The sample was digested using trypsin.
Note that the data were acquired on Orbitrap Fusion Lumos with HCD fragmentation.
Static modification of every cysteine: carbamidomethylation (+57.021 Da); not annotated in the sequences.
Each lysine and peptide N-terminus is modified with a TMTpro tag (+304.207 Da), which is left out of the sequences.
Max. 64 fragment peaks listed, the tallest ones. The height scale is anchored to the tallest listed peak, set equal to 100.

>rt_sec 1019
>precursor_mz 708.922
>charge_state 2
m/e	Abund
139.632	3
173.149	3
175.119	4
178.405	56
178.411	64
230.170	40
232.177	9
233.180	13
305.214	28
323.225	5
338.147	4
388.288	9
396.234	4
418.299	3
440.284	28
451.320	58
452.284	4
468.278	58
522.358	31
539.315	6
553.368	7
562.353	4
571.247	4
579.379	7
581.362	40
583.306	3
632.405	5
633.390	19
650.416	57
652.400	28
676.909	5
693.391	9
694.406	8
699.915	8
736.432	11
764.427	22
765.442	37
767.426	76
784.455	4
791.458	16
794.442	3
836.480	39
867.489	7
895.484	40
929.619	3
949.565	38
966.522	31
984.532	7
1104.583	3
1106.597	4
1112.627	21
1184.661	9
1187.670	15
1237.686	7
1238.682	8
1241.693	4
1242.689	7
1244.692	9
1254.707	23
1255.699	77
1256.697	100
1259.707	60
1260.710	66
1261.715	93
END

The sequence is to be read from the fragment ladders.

The 2+ precursor at m/z 708.922 corresponds to a neutral mass of 1415.829 Da.

y series read C-terminus first; origin at water plus a proton (19.018):
y1 451.320: +432.302 = K(+304.21)
y2 522.358: +71.038 = A
y3 650.416: +128.058 = Q
y4 765.442: +115.026 = D
y5 836.480: +71.038 = A
y6 949.565: +113.085 = L/I
Delta (MH+ - last y): 467.27 = Y with the terminal +304.21

The b ions, taken from the N-terminus, build up from a proton (1.007):
b1 468.278: +467.271 = Y with the terminal +304.21
b2 581.362: +113.084 = L/I
b3 652.400: +71.038 = A
b4 767.426: +115.026 = D
b5 895.484: +128.058 = Q
b6 966.522: +71.038 = A
What is left from the last b ion to MH+ less water: 432.30 = K(+304.21)

Calculated mass 1415.827 Da; matched peptide YLADQAK. The mass differences alone cannot distinguish L from I.

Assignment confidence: confident
Identified fragments: 767.426 b4, 451.320 y1, 468.278 b1, 650.416 y3, 581.362 b2, 895.484 b5, 836.480 y5, 949.565 y6, 765.442 y4, 966.522 b6, 522.358 y2, 305.214 whole tag, 440.284 a1, 652.400 b3, 633.390 y3-NH3, 699.915 prec-H2O²⁺, 553.368 a2, 867.489 a5, 632.405 y3-H2O